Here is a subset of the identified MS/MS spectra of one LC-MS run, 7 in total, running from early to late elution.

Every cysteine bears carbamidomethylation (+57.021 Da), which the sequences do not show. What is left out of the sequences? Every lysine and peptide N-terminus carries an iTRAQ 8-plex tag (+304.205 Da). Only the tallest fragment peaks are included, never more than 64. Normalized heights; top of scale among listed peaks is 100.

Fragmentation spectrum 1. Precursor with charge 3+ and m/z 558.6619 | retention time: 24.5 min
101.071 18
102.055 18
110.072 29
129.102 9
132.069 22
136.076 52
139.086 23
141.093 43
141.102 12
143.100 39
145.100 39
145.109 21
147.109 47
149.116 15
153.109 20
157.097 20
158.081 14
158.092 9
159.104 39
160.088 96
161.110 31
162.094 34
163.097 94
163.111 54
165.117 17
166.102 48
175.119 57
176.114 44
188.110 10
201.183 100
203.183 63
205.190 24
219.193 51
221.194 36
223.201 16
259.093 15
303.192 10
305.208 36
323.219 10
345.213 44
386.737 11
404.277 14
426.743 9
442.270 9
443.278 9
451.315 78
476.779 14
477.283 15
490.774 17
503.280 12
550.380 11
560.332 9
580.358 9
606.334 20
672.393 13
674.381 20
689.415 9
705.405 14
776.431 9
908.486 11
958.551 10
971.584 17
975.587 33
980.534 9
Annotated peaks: y1 +K (451.315); y2 +V (550.380); b3 +TAE (606.334); b4 +V (705.405); b5 +A (776.431); imm E (102.055); imm Y (136.076); tag ion (305.208)
Call: TAEVAANYVK
Confidence: very likely, 90%
Other candidates: none
Error: +1.7 ppm
Intensity explained: 13%
Cleavages seen: 5 of 9
Observed mass: 1672.964 Da

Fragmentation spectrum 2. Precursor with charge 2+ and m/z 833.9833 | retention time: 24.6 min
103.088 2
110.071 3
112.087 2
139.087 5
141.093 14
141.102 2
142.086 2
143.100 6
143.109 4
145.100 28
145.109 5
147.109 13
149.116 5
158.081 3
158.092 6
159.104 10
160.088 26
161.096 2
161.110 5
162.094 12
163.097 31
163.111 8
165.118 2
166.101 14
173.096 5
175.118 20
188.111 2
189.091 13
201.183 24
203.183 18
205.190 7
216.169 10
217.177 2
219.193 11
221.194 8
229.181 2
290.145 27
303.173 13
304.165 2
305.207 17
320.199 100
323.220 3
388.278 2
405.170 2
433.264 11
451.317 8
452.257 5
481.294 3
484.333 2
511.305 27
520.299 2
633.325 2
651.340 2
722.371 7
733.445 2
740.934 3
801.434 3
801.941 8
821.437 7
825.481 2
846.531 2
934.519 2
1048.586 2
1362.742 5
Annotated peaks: y4 (733.445); y5 +I (846.531); b1 +Q (433.264); b2 +S (520.299); b3 +M (651.340); b4 +A (722.371); b5 +V (821.437); b6 +I (934.519); b7 +N (1048.586); b8++ +K (740.934); b3-H2O (633.325); precursor-NH3++ (825.481)
Call: QSMAVINKPA
Confidence: very likely, 90%
Other candidates: none
Error: -10.6 ppm
Intensity explained: 7%
Cleavages seen: 8 of 9
Observed mass: 1665.952 Da

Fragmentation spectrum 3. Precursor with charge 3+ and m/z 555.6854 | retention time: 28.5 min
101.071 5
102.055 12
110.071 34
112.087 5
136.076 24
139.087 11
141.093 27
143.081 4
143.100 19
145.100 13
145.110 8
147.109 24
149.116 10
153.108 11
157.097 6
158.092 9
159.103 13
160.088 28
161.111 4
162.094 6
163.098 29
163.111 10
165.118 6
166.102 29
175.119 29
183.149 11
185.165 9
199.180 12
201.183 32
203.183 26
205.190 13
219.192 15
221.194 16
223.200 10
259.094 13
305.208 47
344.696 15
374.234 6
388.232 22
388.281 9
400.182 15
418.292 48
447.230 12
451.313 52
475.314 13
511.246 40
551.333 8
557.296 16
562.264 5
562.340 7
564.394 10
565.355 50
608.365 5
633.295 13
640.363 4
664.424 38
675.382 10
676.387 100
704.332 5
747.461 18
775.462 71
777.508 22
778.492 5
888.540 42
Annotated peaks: y1 +K (451.313); y2 +N (565.355); y3 +V (664.424); y4 +I (777.508); b1 +I (418.292); b2 +G (475.314); b3 +S (562.340); b4 +N (676.387); b5 +V (775.462); b6 +L (888.540); a5 (747.461); tag ion (305.208)
Call: IGSNVLIVNK
Confidence: near certain, 99%
Other candidates: none
Error: -6.1 ppm
Intensity explained: 41%
Cleavages seen: 9 of 9
Observed mass: 1664.034 Da

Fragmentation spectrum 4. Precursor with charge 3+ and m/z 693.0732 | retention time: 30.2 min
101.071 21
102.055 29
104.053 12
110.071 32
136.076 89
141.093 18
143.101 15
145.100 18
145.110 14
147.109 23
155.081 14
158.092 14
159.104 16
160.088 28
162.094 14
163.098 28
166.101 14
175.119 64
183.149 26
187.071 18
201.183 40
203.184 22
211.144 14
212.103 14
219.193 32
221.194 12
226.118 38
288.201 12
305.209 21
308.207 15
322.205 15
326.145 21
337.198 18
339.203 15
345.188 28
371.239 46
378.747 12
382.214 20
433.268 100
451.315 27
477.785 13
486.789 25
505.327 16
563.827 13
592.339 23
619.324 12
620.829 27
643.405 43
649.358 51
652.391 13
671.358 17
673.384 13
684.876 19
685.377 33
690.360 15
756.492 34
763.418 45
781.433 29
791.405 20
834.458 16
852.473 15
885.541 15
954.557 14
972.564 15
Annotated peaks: y1 +R (175.119); y2 +L (288.201); y7 (781.433); y8 +A (852.473); b1 +Q (433.268); b3 +PI (643.405); b4 +I (756.492); y1-NH3 (158.092); y3-H2O (371.239); y7-H2O (763.418); y7-H2O++ (382.214); y8-H2O (834.458); internal APG (226.118); internal LAPG (339.203); imm Q (101.071); imm E (102.055); imm H (110.071)
Call: QPIILENLAPGTHTLR
Confidence: very likely, 90%
Other candidates: none
Error: -1.0 ppm
Intensity explained: 37%
Cleavages seen: 7 of 15
Observed mass: 2076.198 Da

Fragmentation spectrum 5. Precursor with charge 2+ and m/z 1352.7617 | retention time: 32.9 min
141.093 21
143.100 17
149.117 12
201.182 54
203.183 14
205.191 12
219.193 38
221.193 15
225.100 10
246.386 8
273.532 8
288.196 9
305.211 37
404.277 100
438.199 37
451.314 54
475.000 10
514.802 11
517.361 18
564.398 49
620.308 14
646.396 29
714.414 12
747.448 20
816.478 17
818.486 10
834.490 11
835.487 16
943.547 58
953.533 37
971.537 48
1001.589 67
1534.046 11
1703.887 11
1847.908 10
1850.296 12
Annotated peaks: y1 +K (451.314); y2 +I (564.398); y6 (1001.589); b1 +V (404.277); b2 +L (517.361); b3 +E (646.396); b4 +T (747.448); b6 +SH (971.537); b6-H2O (953.533); a6 (943.547); tag ion (305.211)
Call: VLETSHPPVYYLPPQDIK
Confidence: near certain, 99%
Other candidates: none
Error: -0.3 ppm
Intensity explained: 56%
Cleavages seen: 8 of 17
Observed mass: 2703.509 Da

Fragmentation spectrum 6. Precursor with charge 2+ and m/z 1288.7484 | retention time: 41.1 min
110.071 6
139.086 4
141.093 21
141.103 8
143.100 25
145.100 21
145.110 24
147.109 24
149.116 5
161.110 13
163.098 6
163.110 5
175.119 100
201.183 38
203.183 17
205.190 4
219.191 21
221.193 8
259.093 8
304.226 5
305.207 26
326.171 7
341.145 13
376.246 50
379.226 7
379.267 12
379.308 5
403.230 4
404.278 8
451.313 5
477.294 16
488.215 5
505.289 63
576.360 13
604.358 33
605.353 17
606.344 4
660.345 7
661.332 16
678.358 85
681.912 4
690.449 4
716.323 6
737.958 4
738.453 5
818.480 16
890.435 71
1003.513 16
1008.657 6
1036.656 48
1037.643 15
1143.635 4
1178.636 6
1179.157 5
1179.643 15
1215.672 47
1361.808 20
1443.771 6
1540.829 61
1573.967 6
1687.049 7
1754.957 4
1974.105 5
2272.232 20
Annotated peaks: y1 +R (175.119); y3 +ID (403.230); y5 +QF (678.358); y7 +PD (890.435); y8 +I (1003.513); y10 +LV (1215.672); y12 +LD (1443.771); y13 +P (1540.829); b1 +A (376.246); b2 +E (505.289); b3 +V (604.358); b4 +K (1036.656); b7 +PLD (1361.808); b8++ +L (737.958); b9 +V (1573.967); b10 +I (1687.049); y5-H2O (660.345); y5-NH3 (661.332); a2 (477.294); a3 (576.360); a4 (1008.657); internal PLD (326.171); internal PDQ (341.145); internal PDQF (488.215); internal PDQFID (716.323); b8++ M+1 (738.453)
Call: AEVKPLDLVIPDQFIDR
Confidence: near certain, 99%
Other candidates: none
Error: -0.5 ppm
Intensity explained: 62%
Cleavages seen: 12 of 16
Observed mass: 2575.482 Da

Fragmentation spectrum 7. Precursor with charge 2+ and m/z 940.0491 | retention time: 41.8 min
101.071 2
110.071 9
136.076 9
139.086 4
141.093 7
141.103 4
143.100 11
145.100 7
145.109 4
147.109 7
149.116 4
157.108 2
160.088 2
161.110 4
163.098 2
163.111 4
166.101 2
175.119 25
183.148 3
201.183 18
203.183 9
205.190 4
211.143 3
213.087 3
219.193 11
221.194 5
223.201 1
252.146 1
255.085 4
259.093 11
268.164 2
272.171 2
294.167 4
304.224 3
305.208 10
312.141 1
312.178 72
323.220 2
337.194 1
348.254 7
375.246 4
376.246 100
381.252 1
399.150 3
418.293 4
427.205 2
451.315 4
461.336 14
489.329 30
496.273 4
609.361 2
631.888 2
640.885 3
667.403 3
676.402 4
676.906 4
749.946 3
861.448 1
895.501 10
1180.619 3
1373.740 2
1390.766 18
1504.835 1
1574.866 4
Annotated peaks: y1 +R (175.119); y2 +H (312.178); y3 +D (427.205); y7 (895.501); y10 +GID (1180.619); y12 +PL (1390.766); b1 +A (376.246); b2 +I (489.329); y1-H2O (157.108); y2-H2O (294.167); y12-NH3 (1373.740); a1 (348.254); a2 (461.336); internal IP-CO (183.148); internal IP (211.143); internal PLG (268.164); internal IPLG (381.252); internal PLGID (496.273); internal PLGIDI (609.361); imm H (110.071)
Call: AIPLGIDIIIEDHR
Confidence: near certain, 99%
Other candidates: none
Error: -2.4 ppm
Intensity explained: 61%
Cleavages seen: 7 of 13
Observed mass: 1878.084 Da

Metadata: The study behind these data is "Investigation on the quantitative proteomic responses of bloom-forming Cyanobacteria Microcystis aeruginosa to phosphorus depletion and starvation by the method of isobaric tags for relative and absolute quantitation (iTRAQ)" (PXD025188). Derived from Microcystis aeruginosa. Cells ground in liquid nitrogen, TCA/acetone precipitation, SDT lysis, FASP trypsin digestion, 8-plex iTRAQ labelling, pooled, SCX fractionation into 15 fractions, C18 nanoLC-MS/MS (60 min) on Q Exactive, positive mode, top-10 HCD. Sample conditions: strain: FACHB-905; material: cells; medium: BG-11 with varied phosphorus; time: 7 days; mixed conditions: phosphorus 5.4 mg/L (2 replicates), 0.054 mg/L (3 replicates), 0 mg/L (3 replicates); fraction: SCX fraction 10. Proteins were digested with trypsin. The measurements used Q Exactive HF as the mass spectrometer and HCD for fragmentation.